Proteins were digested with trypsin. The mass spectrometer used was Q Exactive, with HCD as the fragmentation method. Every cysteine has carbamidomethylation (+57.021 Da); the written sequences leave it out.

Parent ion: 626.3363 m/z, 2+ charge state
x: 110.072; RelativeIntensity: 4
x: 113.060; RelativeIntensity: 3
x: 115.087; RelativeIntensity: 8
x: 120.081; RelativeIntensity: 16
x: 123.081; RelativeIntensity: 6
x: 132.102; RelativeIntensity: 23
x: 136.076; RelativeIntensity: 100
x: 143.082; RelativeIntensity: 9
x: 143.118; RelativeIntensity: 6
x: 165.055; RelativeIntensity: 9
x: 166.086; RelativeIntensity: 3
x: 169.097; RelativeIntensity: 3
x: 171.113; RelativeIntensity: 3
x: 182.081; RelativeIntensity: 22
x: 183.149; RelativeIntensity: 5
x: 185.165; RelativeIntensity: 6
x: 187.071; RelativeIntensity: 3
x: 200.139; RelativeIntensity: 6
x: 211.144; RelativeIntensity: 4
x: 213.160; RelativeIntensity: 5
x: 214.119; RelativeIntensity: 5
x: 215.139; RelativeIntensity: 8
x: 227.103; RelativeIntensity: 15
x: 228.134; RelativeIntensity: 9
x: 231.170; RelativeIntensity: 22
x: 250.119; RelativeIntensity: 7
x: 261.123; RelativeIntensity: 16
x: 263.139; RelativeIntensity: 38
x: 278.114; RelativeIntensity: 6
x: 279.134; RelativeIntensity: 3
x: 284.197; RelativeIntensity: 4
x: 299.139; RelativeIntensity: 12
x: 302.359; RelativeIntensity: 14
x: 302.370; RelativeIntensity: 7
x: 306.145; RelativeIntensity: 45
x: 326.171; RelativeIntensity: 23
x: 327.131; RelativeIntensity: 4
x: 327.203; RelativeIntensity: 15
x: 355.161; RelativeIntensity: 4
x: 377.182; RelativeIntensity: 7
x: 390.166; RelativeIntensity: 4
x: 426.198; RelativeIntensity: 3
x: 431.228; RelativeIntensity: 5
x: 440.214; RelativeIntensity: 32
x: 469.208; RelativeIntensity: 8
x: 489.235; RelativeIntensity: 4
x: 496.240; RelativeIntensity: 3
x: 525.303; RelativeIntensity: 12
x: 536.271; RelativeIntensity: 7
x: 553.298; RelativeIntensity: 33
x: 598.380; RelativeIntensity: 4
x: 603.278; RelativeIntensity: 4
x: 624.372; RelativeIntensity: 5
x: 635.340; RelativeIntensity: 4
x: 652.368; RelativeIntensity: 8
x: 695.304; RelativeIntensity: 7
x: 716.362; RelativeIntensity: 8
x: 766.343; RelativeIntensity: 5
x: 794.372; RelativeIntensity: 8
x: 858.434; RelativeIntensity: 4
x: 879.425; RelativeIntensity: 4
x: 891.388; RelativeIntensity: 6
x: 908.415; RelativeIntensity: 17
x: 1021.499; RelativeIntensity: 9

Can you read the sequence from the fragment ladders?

With m/z 626.3363 and charge 2+, the precursor has a neutral mass of 1250.658 Da.

b fragments, read from the N-terminus, starting with one proton (1.007):
b2 143.082: +142.075 = a gap consistent with A + A
b3 306.145: +163.063 = Y
b4 469.208: +163.063 = Y
b6 695.304: +226.096 = tentatively E + P, order unknown
b7 794.372: +99.068 = V
b8 908.415: +114.043 = N
b9 1021.499: +113.084 = L/I
What remains between the final b ion and the whole peptide (MH+, less water)? 212.16 = tentatively L/I + V, order unknown

Reading, N- to C-terminus: [142.075]YY[226.096]VNL[212.16] (unresolved stretches are given as masses). L stands for leucine or isoleucine, which have the same mass.

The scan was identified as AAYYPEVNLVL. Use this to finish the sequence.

The gap of 142.075 is AA, calculated 142.074.
The gap of 226.096 is PE, calculated 226.095.
The gap of 212.16 is VL, calculated 212.152.
Whole peptide: calculated 1250.655 Da, measured 1250.658.

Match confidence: 99%
What each peak is: a2 115.087, y1 132.102, immonium Y 136.076, b2 143.082, y2-H2O 213.160, y2 231.170, b3 306.145, internal PEV 326.171, internal VNL 327.203, internal YPE 390.166, internal PEVN 440.214, b4 469.208, internal YPEV 489.235, internal PEVNL 553.298, internal PEVNLV 652.368, b6 695.304, b7 794.372, b8-NH3 891.388, b8 908.415, b9 1021.499